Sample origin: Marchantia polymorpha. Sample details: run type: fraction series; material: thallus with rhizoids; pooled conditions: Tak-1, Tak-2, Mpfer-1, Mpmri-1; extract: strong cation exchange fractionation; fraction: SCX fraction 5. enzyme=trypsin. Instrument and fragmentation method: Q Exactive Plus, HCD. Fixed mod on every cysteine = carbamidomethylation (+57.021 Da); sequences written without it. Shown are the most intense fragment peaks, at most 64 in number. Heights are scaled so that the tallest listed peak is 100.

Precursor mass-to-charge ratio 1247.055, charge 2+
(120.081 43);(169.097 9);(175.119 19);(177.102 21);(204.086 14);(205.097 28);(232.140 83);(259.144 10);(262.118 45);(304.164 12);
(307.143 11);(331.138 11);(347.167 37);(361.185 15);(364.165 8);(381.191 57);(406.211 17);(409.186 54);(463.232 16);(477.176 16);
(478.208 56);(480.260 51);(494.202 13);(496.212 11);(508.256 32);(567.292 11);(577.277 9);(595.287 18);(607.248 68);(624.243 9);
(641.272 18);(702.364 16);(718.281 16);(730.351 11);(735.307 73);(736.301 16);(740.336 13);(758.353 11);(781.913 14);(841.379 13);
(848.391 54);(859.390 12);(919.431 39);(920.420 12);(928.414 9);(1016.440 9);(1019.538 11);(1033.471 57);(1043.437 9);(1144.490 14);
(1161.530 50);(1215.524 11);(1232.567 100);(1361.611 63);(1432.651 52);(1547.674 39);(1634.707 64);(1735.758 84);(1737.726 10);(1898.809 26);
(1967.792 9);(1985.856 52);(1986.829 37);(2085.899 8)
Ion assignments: 175.119 = y1 | 232.140 = y2 | 347.167 = y3 | 478.208 = y4 | 607.248 = y5 | 735.307 = y6 | 848.391 = y7 | 919.431 = y8 | 1033.471 = y9 | 1161.530 = y10 | 1232.567 = y11 | 1361.611 = y12 | 1432.651 = y13 | 1547.674 = y14 | 1634.707 = y15 | 1735.758 = y16 | 1898.809 = y17 | 1985.856 = y18 | 205.097 = b2 | 262.118 = b3 | 409.186 = b4 | 508.256 = b5 | 595.287 = b6 | 758.353 = b7 | 859.390 = b8 | 718.281 = y6-NH3 | 1016.440 = y9-NH3 | 577.277 = b6-H2O | 740.336 = b7-H2O | 928.414 = b9-H2O | 1043.437 = b10-H2O | 177.102 = a2 | 381.191 = a4 | 480.260 = a5 | 567.292 = a6 | 730.351 = a7 | 304.164 = internal GFV | 120.081 = imm. F
Rank 1: GFGFVSYTSDAEAQNALQEMDGR
Match probability: 0.99
Elemental formula: C106H157N29O39S | Calculated mass: 2492.0914 Da | Intensity explained: 81% | Backbone bonds with an ion: 21 of 22 | Measured neutral mass: 2492.095 Da